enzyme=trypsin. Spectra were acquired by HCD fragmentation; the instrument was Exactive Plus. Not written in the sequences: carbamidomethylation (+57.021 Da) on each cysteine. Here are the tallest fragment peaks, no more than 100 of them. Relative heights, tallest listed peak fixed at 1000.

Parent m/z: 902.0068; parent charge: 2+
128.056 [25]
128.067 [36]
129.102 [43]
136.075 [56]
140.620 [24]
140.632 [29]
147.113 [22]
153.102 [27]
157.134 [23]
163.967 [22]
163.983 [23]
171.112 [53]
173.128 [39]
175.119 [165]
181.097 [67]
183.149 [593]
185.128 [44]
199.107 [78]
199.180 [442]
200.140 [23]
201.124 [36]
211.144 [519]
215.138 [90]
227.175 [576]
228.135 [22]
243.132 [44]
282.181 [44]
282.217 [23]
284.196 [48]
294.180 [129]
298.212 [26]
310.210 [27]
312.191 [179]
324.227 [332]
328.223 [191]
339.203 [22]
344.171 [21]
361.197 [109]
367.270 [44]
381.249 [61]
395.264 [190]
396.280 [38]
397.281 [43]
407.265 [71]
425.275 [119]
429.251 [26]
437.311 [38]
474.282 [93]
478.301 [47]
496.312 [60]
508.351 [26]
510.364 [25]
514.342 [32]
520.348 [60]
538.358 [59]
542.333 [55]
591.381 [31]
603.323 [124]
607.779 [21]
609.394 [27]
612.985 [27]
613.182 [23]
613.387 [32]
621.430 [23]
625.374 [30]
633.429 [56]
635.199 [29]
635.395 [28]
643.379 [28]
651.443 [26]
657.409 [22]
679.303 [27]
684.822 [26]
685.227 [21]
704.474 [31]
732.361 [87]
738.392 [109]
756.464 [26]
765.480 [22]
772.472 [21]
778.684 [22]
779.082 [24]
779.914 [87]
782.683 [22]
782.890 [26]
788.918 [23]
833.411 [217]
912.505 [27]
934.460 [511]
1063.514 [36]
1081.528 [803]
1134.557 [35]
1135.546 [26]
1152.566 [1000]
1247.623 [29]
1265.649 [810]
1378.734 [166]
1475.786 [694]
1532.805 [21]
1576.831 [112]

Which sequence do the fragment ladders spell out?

Precursor m/z 902.0068 at 2+ works out to 1801.999 Da neutral mass.

y ions read from the C-terminal end; the starting point is water plus a proton (19.018):
y1 175.119: +156.101 = R
y2 361.197: +186.078 = W
y3 474.282: +113.085 = L/I
y4 603.323: +129.041 = E
y5 732.361: +129.038 = E
y6 833.411: +101.050 = T
y7 934.460: +101.049 = T
y8 1081.528: +147.068 = F
y9 1152.566: +71.038 = A
y10 1265.649: +113.083 = L/I
y11 1378.734: +113.085 = L/I
y12 1475.786: +97.052 = P
y13 1576.831: +101.045 = T
From the last y ion up to MH+: 226.18 = a gap consistent with L/I + L/I

The b-ion series, read from the N-terminus, with a start of 1.007 (one proton):
b2 227.175: +226.168 = a gap consistent with L/I + L/I
b3 328.223: +101.048 = T
b4 425.275: +97.052 = P
b5 538.358: +113.083 = L/I
b6 651.443: +113.085 = L/I

These steps get as far as (226.168 Da)TPLLAFTTEELWR, leaving the gaps open. Leu and Ile weigh the same, so both are written L.

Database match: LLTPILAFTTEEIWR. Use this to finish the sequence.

The gap of 226.168 is LL, calculated 226.168.
Whole peptide: calculated 1801.998 Da, measured 1801.999.

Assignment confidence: very strong, 99%
Peak assignments: 1152.566 (y9+) | 1265.649 (y10+) | 1081.528 (y8+) | 1475.786 (y12+) | 183.149 (PI-CO internal) | 227.175 (b2+) | 211.144 (PI internal) | 934.460 (y7+) | 199.180 (a2+) | 324.227 (PIL internal) | 833.411 (y6+) | 328.223 (b3+) | 395.264 (PILA internal) | 312.191 (LTP internal) | 1378.734 (y11+) | 175.119 (y1+) | 294.180 (LTP-H2O internal) | 603.323 (y4+) | 425.275 (b4+) | 1576.831 (y13+) | 738.392 (y12++) | 361.197 (y2+) | 474.282 (y3+) | 215.138 (LT internal) | 732.361 (y5+) | 779.914 (y13-H2O++) | 199.107 (TP internal) | 407.265 (b4-H2O+) | 181.097 (TP-H2O internal) | 520.348 (b5-H2O+) | 538.358 (b5+) | 633.429 (b6-H2O+) | 542.333 (PILAF internal) | 171.112 (TP-CO internal) | 185.128 (LA internal) | 243.132 (EI internal) | 397.281 (a4+) | 1063.514 (y8-H2O+) | 1134.557 (y9-H2O+) | 704.474 (b7-H2O+) | 643.379 (PILAFT internal) | 310.210 (b3-H2O+) | 1135.546 (y9-NH3+) | 651.443 (b6+) | 298.212 (ILA internal) | 510.364 (a5+) | 788.918 (y13++) | 157.134 (LA-CO internal) | 344.171 (y2-NH3+)